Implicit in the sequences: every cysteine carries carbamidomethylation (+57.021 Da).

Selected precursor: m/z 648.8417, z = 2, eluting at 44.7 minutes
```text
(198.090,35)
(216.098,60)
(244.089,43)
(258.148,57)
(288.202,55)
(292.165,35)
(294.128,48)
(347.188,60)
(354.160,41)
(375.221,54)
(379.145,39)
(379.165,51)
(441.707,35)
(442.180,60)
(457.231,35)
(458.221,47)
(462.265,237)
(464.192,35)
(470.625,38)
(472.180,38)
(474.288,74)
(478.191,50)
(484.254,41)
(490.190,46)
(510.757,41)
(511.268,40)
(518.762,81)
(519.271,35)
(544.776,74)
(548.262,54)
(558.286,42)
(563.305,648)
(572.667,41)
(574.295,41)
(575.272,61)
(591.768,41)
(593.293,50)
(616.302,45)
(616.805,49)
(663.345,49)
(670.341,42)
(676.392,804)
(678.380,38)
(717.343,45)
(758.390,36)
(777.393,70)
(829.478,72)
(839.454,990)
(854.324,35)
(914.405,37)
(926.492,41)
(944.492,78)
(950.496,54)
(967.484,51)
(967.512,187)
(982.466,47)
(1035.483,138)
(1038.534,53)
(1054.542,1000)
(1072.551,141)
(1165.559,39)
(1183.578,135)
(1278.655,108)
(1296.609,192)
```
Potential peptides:
1. LESQYLTSSLR (99%)
Formula: C56H93N15O20 | Matched intensity: 62% | Backbone bonds with an ion: 8 of 10 | Protein match: phosphatidylinositol-3,5-bisphosphate 3-phosphatase (MTMR3, A0A3Q1MNY6) | Neutral mass: 1295.669 Da
Annotation: SQ internal (216.098); y2 (288.202); b4 (458.221); y4 (462.265); y8++ (484.254); y9-H2O++ (518.762); y9-NH3++ (519.271); y5 (563.305); y6 (676.392); b6-NH3 (717.343); y7 (839.454); y8-NH3 (950.496); y8 (967.512); y9 (1054.542); y10-H2O (1165.559); y10 (1183.578)

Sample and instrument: The sample under study is from Bos taurus. The sample: material: pool of 4 embryos; time: 4-6 cell stage. The protease here was trypsin. The measurements were made on timsTOF.